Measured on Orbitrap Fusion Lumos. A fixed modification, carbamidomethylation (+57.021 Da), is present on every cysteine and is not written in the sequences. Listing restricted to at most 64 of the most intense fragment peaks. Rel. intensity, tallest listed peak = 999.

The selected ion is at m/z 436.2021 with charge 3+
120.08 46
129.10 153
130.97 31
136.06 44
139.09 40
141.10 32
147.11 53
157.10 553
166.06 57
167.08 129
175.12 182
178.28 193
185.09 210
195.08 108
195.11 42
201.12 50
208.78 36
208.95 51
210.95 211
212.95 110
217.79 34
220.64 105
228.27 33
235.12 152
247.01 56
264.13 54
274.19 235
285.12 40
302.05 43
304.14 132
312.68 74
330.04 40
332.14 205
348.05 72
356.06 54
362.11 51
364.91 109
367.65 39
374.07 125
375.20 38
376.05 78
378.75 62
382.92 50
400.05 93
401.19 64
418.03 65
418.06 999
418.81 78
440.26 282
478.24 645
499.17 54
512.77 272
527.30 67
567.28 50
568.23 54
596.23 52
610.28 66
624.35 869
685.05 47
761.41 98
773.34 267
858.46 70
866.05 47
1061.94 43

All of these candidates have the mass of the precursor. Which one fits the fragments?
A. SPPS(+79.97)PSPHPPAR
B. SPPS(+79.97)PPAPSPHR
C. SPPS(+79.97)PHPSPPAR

C. The b and y ion matches total 7 for A, 5 for B and 10 for C.

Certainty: 98%
Interpreted peaks: 157.10: a2 | 167.08: b2-18 | 175.12: y1 | 185.09: b2 | 220.64: y4^2 | 264.13: b3-18 | 312.68: y6^2 | 362.11: internal PPS(+79.97) | 440.26: y4 | 499.17: internal PS(+79.97)PH | 512.77: y10-98^2 | 527.30: y5 | 596.23: internal PPS(+79.97)PH | 610.28: y11^2 | 624.35: y6 | 761.41: y7 | 858.46: y8